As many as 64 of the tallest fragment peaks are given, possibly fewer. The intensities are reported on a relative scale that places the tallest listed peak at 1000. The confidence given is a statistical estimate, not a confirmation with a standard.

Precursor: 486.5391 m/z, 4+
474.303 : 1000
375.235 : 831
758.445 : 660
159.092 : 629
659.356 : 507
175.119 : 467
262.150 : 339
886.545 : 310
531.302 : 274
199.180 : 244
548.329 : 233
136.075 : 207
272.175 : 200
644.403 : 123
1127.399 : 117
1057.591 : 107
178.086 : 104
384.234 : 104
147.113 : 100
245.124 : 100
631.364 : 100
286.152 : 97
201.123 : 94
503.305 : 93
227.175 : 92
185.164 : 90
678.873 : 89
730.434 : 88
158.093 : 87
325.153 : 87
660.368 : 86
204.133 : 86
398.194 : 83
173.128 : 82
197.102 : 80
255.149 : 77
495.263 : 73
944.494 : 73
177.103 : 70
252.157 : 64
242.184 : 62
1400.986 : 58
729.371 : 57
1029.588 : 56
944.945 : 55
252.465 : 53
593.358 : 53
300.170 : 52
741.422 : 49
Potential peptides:
1) GRLGFQVWLKNGIVLSR | 0.99
PTMs: none
Elemental formula: C90H147N27O21
Theoretical neutral mass: 1942.1265 Da
Precursor mass error: +0.4 ppm
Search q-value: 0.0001
Source protein: Transgelin (TAGLN, B5FXC3)
Protein's organism: Taeniopygia guttata
Neutral mass: 1942.127 Da
Peak annotations:
474.303 : 1000 <y4>
375.235 : 831 <y3>
758.445 : 660 <b7>
159.092 : 629 <imm(W)>
659.356 : 507 <b6>
175.119 : 467 <y1>
262.150 : 339 <y2>
886.545 : 310 <y8>
531.302 : 274 <b5>
199.180 : 244 <?>
548.329 : 233 <?>
136.075 : 207 <?>
272.175 : 200 <internal WL-CO>
644.403 : 123 <y6>
1127.399 : 117 <?>
1057.591 : 107 <b9>
178.086 : 104 <?>
384.234 : 104 <b4>
147.113 : 100 <?>
245.124 : 100 <y2-NH3>
631.364 : 100 <a6>
286.152 : 97 <internal VW>
201.123 : 94 <internal LS>
503.305 : 93 <a5>
227.175 : 92 <?>
185.164 : 90 <?>
678.873 : 89 <b12++>
730.434 : 88 <a7>
158.093 : 87 <y1-NH3>
325.153 : 87 <?>
660.368 : 86 <?>
204.133 : 86 <?>
398.194 : 83 <?>
173.128 : 82 <internal LS-CO>
197.102 : 80 <b2-NH3>
255.149 : 77 <?>
495.263 : 73 <?>
944.494 : 73 <b8>
177.103 : 70 <?>
252.157 : 64 <?>
242.184 : 62 <internal LK>
1400.986 : 58 <?>
729.371 : 57 <?>
1029.588 : 56 <?>
944.945 : 55 <?>
252.465 : 53 <?>
593.358 : 53 <b10++>
300.170 : 52 <internal WL>
741.422 : 49 <y7-NH3>

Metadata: The analysed material came from Taeniopygia guttata. Protease for the digest: trypsin. The mass spectrometer used was Q Exactive, with HCD as the fragmentation method.